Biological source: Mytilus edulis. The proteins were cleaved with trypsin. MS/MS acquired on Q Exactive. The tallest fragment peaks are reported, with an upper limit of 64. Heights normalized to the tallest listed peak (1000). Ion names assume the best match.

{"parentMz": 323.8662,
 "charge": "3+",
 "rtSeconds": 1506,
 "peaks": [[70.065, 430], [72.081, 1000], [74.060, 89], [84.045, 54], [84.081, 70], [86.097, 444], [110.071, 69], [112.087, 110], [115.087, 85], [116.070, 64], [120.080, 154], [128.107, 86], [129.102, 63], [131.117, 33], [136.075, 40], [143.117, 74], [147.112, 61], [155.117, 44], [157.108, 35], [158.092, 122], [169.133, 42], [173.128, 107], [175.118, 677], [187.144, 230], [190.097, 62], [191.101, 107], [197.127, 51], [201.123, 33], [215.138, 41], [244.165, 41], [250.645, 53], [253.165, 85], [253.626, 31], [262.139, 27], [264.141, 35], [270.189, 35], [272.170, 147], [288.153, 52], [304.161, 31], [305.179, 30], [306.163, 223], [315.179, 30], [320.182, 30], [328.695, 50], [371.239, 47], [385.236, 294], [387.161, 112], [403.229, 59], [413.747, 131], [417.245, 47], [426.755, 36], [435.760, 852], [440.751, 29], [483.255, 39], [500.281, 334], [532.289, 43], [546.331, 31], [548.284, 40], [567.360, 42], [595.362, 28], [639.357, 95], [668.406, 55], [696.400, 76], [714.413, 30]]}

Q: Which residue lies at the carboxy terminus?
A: R, that is, arginine.

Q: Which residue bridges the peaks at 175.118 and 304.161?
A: Delta = 129.043; match: glutamate (E) (residue mass 129.043).

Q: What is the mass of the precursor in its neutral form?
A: Computed: 968.577 Da. Method: (m/z − 1.00728) × 3.

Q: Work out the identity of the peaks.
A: 175.118 [y1 +R]; 304.161 [y2 +E]; 403.229 [y3 +V]; 500.281 [y4 +P]; 250.645 [y4(2+)]; 328.695 [y5(2+) +R]; 385.236 [y6(2+) +L]; 435.760 [y7(2+) +T]; 201.123 [b2 +VT]; 567.360 [b5 +LRP]; 157.108 [y1-18]; 158.092 [y1-17]; 483.255 [y4-17]; 639.357 [y5-17]; 320.182 [y5-17(2+)]; 426.755 [y7-18(2+)]; 173.128 [a2]; 169.133 [PV-28 internal]; 187.144 [TL-28 internal]; 197.127 [PV internal]; 215.138 [TL internal]; 270.189 [LR internal]; 371.239 [TLR internal]; 70.065 [imm. P]; 72.081 [imm. V]; 74.060 [imm. T]; 84.045 [imm. E-18]; 86.097 [imm. L/I]; 112.087 [imm. R-17]

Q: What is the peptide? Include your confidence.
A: VTLRPVER, 0.99

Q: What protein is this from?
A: NRCAM (MEDL_64353, A0A8S3VCR4), residues 592 to 599.

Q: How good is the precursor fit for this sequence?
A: +0.1 ppm, based on a calculated m/z of 323.8662.